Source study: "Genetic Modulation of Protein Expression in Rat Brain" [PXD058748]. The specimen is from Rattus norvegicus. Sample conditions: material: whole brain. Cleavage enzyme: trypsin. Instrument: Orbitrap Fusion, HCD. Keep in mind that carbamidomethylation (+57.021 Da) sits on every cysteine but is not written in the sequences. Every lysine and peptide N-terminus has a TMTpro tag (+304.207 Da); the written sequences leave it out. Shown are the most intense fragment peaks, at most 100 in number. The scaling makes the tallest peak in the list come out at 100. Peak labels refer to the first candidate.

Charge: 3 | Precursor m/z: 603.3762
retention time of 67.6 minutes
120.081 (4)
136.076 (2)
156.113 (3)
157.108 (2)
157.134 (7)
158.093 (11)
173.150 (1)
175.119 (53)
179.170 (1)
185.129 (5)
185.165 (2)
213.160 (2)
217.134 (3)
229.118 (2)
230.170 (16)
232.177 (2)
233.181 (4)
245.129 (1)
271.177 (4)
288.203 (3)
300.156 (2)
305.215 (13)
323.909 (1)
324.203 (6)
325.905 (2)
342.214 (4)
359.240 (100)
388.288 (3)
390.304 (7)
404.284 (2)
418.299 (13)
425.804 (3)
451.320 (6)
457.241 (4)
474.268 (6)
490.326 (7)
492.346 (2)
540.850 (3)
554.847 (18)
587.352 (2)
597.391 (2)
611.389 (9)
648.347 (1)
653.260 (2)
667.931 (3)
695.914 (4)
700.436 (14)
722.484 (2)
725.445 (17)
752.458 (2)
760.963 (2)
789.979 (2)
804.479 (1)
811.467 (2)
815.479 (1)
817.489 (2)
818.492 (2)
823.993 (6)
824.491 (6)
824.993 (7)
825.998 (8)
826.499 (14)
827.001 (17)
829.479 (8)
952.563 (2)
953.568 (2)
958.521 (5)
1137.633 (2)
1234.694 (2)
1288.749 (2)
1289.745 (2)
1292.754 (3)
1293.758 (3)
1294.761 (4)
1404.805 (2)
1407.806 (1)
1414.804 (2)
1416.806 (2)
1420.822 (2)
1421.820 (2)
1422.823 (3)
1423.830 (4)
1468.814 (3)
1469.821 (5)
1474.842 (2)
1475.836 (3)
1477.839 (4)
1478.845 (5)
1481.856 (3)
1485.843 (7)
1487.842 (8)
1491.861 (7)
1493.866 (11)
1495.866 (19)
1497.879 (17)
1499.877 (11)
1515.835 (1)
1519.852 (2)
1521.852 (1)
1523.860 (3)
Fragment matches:
mz,ion
175.119,y1
288.203,y2
359.240,y3
474.268,y4
587.352,y5
700.436,y6
829.479,y7
958.521,y8
695.914,y9++
418.299,b1
425.804,b2++
490.326,b3++
554.847,b4++
611.389,b5++
667.931,b6++
725.445,b7++
760.963,b8++
157.108,y1-H2O
158.093,y1-NH3
271.177,y2-NH3
342.214,y3-NH3
457.241,y4-NH3
811.467,y7-H2O
390.304,a1
157.134,int(AI-CO)
185.129,int(AI)
229.118,int(ID)
300.156,int(IDA)
804.479,int(KEEL)
305.215,cleaved tag
Proposed peptide: LKEELIDAIR - secure
Calculated mass: 1807.1064 Da; Matched intensity: 53%; Bonds covered: 9 of 9; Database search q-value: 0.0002; Organism: Rattus norvegicus; Neutral mass: 1807.107 Da; Order taken from the database: none